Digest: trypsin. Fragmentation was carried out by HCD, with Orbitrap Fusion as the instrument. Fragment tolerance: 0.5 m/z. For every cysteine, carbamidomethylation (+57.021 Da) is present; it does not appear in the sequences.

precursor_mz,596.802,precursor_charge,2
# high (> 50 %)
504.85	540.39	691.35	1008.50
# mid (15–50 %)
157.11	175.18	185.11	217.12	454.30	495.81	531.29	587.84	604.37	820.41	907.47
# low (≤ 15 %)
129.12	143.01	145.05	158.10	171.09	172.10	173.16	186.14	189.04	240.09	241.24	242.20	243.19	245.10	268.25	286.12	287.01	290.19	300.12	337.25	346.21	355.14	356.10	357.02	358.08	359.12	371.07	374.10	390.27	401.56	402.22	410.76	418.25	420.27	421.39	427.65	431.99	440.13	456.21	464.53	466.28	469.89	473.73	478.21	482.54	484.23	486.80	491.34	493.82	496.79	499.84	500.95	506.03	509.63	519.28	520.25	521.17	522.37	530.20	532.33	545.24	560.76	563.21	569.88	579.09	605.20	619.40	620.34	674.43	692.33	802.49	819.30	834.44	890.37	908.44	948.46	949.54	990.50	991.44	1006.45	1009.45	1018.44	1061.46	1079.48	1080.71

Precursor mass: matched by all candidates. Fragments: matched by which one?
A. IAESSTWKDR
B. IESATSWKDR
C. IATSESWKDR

The answer is C. Match counts for b and y ions: 13 for A, 13 for B and 18 for C.

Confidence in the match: near certain
Labelled peaks: 157.11: a2 | 175.18: y1 | 185.11: b2 | 268.25: b3-H2O | 286.12: b3 | 290.19: y2 | 355.14: b4-H2O | 418.25: y3 | 454.30: y7++ | 484.23: b5-H2O | 495.81: y8-H2O++ | 504.85: y8++ | 531.29: y9-H2O++ | 540.39: y9++ | 587.84: prec-H2O++ | 604.37: y4 | 605.20: y4 iso1 | 691.35: y5 | 692.33: y5 iso1 | 802.49: y6-H2O | 820.41: y6 | 890.37: y7-NH3 | 907.47: y7 | 908.44: y7 iso1 | 991.44: y8-NH3 | 1008.50: y8 | 1009.45: y8 iso1 | 1018.44: b9 | 1079.48: y9